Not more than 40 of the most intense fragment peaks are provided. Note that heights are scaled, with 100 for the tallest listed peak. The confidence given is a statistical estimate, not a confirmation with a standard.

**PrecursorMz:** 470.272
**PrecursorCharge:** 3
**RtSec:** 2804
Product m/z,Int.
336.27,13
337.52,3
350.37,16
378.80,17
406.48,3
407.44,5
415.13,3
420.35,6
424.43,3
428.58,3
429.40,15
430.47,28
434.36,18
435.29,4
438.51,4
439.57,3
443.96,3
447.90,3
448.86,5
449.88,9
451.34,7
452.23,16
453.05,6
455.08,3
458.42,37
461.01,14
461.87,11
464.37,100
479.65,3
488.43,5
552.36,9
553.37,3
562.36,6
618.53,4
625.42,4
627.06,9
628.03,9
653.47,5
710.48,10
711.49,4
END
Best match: [TMTpro]-EAGHGTTK[TMTpro] (secure)
PTMs: a TMTpro tag on the N-terminus and a TMTpro tag on K8
Molecular formula: C48[13C]14H103N13[15N]4O19
Calculated monoisotopic mass: 1407.7967 Da
Matched intensity: 50%
Bond coverage: 5 of 7
Protein match: Plasma membrane calcium-transporting ATPase 4 (ATP2B4, P23634)
Organism: Homo sapiens
Precursor neutral mass: 1407.794 Da
Explained peaks:
451.34  y1
552.36  y2
653.47  y3
710.48  y4
424.43  y5^2
562.36  b3
350.37  b4^2
378.80  b5^2
429.40  b6^2
434.36  b1 or y1-NH3
464.37  precursor-H2O^3
553.37  y2 iso1
711.49  y4 iso1

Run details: The sample was sourced from Homo sapiens. The sample: strain: HEK293A; material: cells; extract: streptavidin pulldown of biotinylated proteins; multiplexed conditions: Galphaq(Q209L)-TurboID, Galphaq(wild type)-TurboID, TurboID-CaaX control. Digested with trypsin. MS/MS on Orbitrap Fusion, fragmentation by CID. The fragment scans are low resolution (about ±0.5 m/z).